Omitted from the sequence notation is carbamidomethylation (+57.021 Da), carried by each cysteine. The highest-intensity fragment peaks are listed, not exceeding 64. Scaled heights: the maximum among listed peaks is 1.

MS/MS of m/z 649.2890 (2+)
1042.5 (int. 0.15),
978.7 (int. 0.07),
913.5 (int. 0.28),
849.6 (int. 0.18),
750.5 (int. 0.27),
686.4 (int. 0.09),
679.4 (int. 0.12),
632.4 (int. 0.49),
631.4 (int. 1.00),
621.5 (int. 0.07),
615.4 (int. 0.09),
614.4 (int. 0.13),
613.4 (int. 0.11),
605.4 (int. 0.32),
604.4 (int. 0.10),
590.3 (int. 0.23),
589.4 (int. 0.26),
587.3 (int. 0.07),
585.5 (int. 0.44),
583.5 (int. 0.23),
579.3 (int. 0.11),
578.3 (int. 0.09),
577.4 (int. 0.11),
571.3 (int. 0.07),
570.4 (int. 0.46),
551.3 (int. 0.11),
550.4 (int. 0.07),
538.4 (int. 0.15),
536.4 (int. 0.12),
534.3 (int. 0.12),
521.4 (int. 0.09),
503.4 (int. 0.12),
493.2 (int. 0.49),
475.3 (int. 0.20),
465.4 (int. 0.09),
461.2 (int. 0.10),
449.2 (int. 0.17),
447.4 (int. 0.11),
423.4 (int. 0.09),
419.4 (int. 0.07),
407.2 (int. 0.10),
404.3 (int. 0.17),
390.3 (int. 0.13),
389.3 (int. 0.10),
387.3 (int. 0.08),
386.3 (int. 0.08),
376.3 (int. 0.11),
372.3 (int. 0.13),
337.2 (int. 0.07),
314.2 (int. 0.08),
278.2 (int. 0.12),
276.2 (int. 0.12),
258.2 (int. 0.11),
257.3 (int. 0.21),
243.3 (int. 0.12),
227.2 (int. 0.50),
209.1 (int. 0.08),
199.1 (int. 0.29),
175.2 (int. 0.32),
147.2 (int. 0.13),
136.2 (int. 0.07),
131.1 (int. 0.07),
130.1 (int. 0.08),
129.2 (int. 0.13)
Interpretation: ASPEYAQM[Oxidation]QEK
Confidence in the match: 0.99
PTMs: oxidation on M8 | Matched intensity: 20% | Observed mass: 1296.563 Da
Peak identities: 147.2 y1; 276.2 y2; 404.3 y3; 551.3 y4; 679.4 y5; 750.5 y6; 913.5 y7; 1042.5 y8; 570.4 y9 2+; 129.2 y1-H2O; 386.3 y3-H2O; 534.3 y4-NH3; 136.2 immonium Y

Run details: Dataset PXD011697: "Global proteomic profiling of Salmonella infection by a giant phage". Sample details: organism: Salmonella enterica serovar Typhimurium; material: cells; medium: M9CA medium with glucose. The peptides come from proteins digested with trypsin. Instrument of acquisition: Orbitrap Fusion Lumos. Fragment masses are of low resolution, good to about 0.5 m/z.